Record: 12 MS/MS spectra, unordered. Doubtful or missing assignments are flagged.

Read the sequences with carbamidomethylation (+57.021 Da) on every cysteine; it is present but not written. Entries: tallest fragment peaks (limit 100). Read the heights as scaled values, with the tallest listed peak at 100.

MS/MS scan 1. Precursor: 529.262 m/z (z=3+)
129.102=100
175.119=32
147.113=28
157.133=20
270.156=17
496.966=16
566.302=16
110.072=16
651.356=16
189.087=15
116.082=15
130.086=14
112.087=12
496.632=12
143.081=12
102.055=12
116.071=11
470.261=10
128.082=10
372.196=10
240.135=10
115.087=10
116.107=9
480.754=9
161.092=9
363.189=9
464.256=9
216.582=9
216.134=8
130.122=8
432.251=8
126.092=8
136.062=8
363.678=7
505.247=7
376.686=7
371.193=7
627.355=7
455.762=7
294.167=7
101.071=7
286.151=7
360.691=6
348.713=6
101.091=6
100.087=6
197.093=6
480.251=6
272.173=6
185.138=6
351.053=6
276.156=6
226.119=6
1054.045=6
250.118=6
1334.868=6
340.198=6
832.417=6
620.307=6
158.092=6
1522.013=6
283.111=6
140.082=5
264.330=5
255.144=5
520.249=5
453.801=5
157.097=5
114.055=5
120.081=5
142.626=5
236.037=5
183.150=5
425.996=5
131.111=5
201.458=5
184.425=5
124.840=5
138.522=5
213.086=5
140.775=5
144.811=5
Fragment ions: no ion series assigned
ID: unidentified

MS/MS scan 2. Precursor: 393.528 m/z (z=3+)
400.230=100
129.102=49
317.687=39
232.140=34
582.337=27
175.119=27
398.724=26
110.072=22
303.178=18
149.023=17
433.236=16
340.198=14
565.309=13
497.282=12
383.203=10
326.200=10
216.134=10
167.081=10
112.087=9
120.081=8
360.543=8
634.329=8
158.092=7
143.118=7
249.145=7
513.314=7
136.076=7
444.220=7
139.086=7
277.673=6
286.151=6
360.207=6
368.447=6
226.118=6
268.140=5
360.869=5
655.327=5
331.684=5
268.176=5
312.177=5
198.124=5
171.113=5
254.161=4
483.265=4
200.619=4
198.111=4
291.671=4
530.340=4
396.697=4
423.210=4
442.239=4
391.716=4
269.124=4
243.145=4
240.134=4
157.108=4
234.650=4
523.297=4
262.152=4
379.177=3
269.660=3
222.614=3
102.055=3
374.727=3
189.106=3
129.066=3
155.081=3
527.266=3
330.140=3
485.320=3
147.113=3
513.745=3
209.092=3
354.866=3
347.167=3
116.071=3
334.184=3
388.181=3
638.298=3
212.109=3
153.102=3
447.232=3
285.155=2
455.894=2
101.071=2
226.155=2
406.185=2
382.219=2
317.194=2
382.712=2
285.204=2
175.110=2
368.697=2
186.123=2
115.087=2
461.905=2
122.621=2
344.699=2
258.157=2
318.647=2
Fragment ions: 175.119 [y1 +R], 232.140 [y2 +G], 347.167 [y3 +D], 444.220 [y4 +P], 222.614 [y4^2], 398.724 [y7^2 +PRV], 216.134 [b2 +SK], 318.647 [b5^2 +S[Phospho]PR], 157.108 [y1-H2O], 158.092 [y1-NH3], 330.140 [y3-NH3], 433.236 [y8-H3PO4^2], 497.282 [y9-H3PO4^2], 198.124 [b2-H2O], 285.155 [b3-H3PO4], 269.660 [b5-H3PO4^2], 360.869 [parent-H3PO4^3], 565.309 [internal PRVPD], 112.087 [immonium R-NH3]
ID: SKS[Phospho]PRVPDGR (confidence 98%)
Modified residues: phosphorylation on S3
Order not fixed by the main ion series: S1-K2, P4-R5

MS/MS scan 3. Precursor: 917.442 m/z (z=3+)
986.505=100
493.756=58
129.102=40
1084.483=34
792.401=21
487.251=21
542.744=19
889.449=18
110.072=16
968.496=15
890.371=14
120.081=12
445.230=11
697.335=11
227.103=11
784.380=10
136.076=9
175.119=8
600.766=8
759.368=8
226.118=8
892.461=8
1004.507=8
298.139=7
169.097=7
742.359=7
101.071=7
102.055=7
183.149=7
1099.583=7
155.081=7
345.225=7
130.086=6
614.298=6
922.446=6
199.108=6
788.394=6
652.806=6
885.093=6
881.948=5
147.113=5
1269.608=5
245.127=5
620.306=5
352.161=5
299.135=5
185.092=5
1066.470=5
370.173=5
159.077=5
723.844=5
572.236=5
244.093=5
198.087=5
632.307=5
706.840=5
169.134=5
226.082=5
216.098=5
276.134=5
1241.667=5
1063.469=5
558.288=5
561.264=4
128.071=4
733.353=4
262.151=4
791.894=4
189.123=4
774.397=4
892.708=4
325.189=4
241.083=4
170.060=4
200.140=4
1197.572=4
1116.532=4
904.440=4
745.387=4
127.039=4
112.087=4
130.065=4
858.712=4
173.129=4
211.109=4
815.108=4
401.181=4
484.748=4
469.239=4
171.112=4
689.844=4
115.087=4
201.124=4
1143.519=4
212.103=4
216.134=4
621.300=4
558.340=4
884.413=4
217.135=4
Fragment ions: no ion series assigned
ID: no confident match

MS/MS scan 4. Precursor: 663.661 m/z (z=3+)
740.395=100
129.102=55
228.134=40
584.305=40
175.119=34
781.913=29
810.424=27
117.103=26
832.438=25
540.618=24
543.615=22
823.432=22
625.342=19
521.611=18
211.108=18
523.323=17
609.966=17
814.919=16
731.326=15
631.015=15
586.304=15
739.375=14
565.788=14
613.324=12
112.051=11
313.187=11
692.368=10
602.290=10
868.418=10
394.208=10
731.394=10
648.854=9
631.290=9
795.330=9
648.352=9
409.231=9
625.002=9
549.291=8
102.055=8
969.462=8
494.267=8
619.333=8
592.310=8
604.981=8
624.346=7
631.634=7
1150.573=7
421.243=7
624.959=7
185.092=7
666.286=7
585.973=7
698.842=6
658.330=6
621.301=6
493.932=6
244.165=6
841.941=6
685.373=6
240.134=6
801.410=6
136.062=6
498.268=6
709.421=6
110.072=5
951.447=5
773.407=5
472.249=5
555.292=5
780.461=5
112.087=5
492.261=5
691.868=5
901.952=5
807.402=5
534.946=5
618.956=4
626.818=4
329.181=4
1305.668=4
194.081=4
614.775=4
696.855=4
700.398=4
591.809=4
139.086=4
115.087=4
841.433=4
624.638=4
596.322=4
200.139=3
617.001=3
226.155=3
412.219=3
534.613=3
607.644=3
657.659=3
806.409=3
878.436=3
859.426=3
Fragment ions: 175.119 [y1 +R], 409.231 [y3 +PH], 685.373 [y5 +YI], 421.243 [y6^2 +R], 584.305 [y10^2], 648.352 [y11^2 +K], 691.868 [y12^2 +S], 740.395 [y13^2 +P], 228.134 [b2 +VQ], 329.181 [b3 +T], 498.268 [y8-H2O^2], 1150.573 [y10-NH3], 731.394 [y13-H2O^2], 781.913 [y14-H3PO4^2], 832.438 [y15-H3PO4^2], 211.108 [b2-NH3], 412.219 [b4-H3PO4], 200.139 [a2], 657.659 [parent-H2O^3], 313.187 [internal PSK], 110.072 [immonium H], 112.087 [immonium R-NH3], 648.854 [y11^2 M+1]
ID: VQTT[Phospho]PSKPGGDRYIPHR (confidence 98%)
Modified residues: phosphorylation on T4
Order not fixed by the main ion series: V1-Q2, P8-D11, Y13-I14, P15-H16

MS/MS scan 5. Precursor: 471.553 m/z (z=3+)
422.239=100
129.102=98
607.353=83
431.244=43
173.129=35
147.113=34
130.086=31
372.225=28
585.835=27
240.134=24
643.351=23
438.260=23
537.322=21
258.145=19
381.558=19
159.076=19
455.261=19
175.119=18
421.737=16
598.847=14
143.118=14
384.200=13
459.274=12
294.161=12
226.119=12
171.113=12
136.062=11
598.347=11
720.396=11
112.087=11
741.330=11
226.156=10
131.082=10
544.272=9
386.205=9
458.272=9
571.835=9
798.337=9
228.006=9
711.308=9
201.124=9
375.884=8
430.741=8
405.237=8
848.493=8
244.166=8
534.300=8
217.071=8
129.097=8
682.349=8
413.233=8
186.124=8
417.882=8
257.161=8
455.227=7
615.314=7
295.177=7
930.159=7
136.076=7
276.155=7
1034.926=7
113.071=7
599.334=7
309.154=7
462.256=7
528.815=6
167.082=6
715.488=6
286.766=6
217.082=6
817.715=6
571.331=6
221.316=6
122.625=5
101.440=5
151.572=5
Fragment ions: 147.113 [y1 +K], 372.225 [y3 +PQ], 711.308 [y6 +GTT[Phospho]], 798.337 [y7 +S], 159.076 [b2 +TG], 544.272 [b6], 615.314 [b7 +A], 129.102 [y1-H2O], 130.086 [y1-NH3], 257.161 [y2-H2O], 258.145 [y2-NH3], 455.261 [y4-H3PO4], 386.205 [y8-H3PO4^2], 455.227 [b5-H2O], 131.082 [a2]
ID: TGGKEAASGTT[Phospho]PQK (confidence 90%)
Modified residues: phosphorylation on T11
Order not fixed by the main ion series: T1-G2, G3-A6, G9-T11, P12-Q13

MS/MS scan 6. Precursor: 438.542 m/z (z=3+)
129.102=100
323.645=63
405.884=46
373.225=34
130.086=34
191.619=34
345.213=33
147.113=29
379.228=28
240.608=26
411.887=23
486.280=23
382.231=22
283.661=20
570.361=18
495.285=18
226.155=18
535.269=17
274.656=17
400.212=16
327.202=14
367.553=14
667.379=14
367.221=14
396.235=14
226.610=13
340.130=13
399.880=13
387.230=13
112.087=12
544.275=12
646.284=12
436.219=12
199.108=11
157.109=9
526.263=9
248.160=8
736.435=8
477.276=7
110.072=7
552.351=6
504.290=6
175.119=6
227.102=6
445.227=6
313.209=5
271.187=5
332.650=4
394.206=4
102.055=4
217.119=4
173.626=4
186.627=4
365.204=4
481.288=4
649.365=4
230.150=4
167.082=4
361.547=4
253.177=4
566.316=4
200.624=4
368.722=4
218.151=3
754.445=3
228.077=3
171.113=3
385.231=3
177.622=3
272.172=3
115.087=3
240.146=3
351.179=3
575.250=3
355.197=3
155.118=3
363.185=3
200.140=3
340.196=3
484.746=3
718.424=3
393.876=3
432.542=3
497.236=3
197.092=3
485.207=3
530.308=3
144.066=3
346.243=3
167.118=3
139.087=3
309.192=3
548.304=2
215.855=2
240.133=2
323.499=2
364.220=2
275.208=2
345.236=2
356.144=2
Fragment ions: 147.113 [y1 +K], 248.160 [y2 +T], 345.213 [y3 +P], 570.361 [y5 +PK], 313.209 [b2 +RR], 157.109 [b2^2], 240.608 [b3^2 +S[Phospho]], 485.207 [b7^2], 129.102 [y1-H2O], 130.086 [y1-NH3], 230.150 [y2-H2O], 327.202 [y3-H2O], 552.351 [y5-H2O], 736.435 [y7-H3PO4], 368.722 [y7-H3PO4^2], 382.231 [b3-H3PO4], 191.619 [b3-H3PO4^2], 240.146 [b4-H3PO4^2], 646.284 [b5-H3PO4], 323.645 [b5-H3PO4^2], 436.219 [b7-H3PO4^2], 484.746 [b8-H3PO4^2], 535.269 [b9-H3PO4^2], 575.250 [b9-H2O^2], 405.884 [parent-H3PO4^3], 432.542 [parent-H2O^3], 112.087 [immonium R-NH3]
ID: RRS[Phospho]PS[Phospho]PKPTK (confidence 99%)
Modified residues: phosphorylation on S3 and phosphorylation on S5
Order not fixed by the main ion series: P4-S5, P6-K7

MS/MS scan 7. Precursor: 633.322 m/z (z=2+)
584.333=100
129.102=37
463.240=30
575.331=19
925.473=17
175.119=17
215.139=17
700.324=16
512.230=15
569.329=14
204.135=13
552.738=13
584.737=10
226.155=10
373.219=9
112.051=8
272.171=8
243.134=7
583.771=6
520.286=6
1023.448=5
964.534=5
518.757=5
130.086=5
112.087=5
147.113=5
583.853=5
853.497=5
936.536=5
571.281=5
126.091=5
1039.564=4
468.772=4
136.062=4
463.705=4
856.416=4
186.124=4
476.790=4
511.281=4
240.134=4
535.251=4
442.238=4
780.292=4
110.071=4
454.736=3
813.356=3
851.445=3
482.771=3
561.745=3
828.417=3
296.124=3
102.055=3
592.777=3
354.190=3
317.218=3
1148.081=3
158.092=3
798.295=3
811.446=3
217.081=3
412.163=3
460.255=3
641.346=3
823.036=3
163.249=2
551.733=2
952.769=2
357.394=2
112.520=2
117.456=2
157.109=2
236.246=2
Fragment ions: no ion series assigned
ID: unknown

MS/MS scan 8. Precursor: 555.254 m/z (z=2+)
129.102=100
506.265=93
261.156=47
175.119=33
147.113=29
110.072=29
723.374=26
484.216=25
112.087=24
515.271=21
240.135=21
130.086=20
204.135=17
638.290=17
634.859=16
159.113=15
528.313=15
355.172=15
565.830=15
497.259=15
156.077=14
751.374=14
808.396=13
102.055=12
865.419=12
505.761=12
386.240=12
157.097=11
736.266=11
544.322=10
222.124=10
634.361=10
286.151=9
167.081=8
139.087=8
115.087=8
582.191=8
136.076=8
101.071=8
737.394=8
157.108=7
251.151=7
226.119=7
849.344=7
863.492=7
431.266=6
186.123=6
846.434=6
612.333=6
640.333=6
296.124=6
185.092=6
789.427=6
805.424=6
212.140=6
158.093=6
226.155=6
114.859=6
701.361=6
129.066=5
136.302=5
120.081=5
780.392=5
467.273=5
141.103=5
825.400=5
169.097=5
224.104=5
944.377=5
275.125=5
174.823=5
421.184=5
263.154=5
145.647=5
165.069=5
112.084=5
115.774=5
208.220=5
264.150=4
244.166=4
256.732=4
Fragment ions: no ion series assigned
ID: unknown

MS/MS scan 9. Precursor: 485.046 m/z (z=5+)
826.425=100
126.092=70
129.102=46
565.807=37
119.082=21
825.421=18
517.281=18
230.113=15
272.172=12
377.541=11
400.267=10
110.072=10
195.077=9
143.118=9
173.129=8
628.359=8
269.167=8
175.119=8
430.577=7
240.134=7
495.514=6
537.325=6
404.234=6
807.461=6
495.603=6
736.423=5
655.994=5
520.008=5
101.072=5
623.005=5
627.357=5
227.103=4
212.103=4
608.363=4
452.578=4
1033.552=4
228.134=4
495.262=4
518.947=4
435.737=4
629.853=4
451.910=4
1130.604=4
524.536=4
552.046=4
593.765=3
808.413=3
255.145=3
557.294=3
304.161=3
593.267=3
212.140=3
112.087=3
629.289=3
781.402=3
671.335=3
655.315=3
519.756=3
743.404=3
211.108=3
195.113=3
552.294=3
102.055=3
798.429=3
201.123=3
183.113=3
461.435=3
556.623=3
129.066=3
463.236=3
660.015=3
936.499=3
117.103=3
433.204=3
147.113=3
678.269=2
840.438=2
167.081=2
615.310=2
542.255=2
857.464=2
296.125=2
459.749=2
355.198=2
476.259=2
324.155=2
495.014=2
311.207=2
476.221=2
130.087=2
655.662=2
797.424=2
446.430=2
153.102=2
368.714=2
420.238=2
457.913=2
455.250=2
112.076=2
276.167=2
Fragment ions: 175.119 [y1 +R], 272.172 [y2 +P], 400.267 [y3 +K], 537.325 [y4 +H], 269.167 [y4^2], 608.363 [y5 +A], 736.423 [y7 +GA], 368.714 [y7^2], 807.461 [y8 +A], 404.234 [y8^2], 936.499 [y9 +E], 1033.552 [y10 +P], 517.281 [y10^2], 1130.604 [y11 +P], 565.807 [y11^2], 377.541 [y11^3], 629.853 [y12^2 +K], 420.238 [y12^3], 495.603 [y14^3 +PE], 655.662 [y18^3], 230.113 [b2 +TQ], 255.145 [y2-NH3], 459.749 [y9-H2O^2], 557.294 [y11-NH3^2], 212.103 [b2-H2O], 129.066 [internal AG], 195.113 [internal PP], 227.103 [internal PE], 228.134 [internal QV], 324.155 [internal PPE], 355.198 [internal PEK], 101.072 [immonium Q], 102.055 [immonium E], 110.072 [immonium H], 112.087 [immonium R-NH3]
ID: TQVQKANS[Phospho]PEKPPEAGAAHKPR (confidence 99%)
Modified residues: phosphorylation on S8
Order not fixed by the main ion series: T1-Q2, V3-Q4, K5-S8, P9-E10, G16-A17

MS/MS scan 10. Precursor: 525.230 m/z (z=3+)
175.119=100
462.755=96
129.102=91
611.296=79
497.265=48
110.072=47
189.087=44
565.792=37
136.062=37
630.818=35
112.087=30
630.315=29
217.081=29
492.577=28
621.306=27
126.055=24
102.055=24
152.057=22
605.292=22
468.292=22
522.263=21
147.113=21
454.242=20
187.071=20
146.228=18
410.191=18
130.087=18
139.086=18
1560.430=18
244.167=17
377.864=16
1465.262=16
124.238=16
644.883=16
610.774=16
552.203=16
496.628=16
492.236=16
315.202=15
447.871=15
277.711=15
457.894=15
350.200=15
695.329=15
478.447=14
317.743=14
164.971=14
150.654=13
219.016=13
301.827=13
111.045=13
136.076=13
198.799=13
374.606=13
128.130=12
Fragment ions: no ion series assigned
ID: no confident match

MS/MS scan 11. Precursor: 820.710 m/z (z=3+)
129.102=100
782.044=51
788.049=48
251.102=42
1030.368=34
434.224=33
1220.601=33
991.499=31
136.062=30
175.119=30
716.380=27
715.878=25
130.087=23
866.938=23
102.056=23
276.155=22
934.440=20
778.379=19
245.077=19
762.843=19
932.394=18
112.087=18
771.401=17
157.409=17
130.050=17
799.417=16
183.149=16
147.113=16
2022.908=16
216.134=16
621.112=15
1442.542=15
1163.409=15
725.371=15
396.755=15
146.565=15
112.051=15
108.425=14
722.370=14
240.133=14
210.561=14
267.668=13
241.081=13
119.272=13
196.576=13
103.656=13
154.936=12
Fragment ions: no ion series assigned
ID: no peptide assigned

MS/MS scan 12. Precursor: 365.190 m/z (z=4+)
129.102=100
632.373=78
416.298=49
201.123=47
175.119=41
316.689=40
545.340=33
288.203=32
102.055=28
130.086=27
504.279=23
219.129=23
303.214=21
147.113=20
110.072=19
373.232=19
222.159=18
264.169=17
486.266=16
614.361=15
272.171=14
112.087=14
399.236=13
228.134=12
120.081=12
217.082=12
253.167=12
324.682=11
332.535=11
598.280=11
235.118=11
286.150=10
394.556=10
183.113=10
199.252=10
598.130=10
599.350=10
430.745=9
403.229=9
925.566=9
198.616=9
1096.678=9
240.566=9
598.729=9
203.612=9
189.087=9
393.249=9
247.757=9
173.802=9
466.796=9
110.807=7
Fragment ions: 147.113 [y1 +K], 303.214 [y2 +R], 416.298 [y3 +I], 545.340 [y4 +E], 632.373 [y5 +S], 316.689 [y5^2], 373.232 [y6^2 +L], 430.745 [y7^2 +D], 129.102 [b2^2 +KK], 130.086 [y1-NH3], 264.169 [y4-H2O^2], 614.361 [y5-H2O], 183.113 [internal LS-H2O], 189.087 [internal SE-CO], 201.123 [internal LS], 217.082 [internal SE], 399.236 [internal EIR], 486.266 [internal SEIR], 102.055 [immonium E], 112.087 [immonium R-NH3]
ID: KKS[Phospho]SSDLSEIRK (confidence 40%) / KKSS[Phospho]SDLSEIRK (confidence 30%) / KKSSS[Phospho]DLSEIRK (confidence 30%)
Positional isomers that this scan does not fully resolve.

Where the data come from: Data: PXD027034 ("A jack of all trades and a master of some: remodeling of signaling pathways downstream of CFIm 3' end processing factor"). Derived from Homo sapiens. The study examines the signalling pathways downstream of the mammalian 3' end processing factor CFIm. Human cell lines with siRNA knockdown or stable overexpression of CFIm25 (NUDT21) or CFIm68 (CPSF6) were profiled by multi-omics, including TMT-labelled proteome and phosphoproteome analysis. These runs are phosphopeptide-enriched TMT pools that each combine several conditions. The experiment used Q Exactive HF as its mass spectrometer.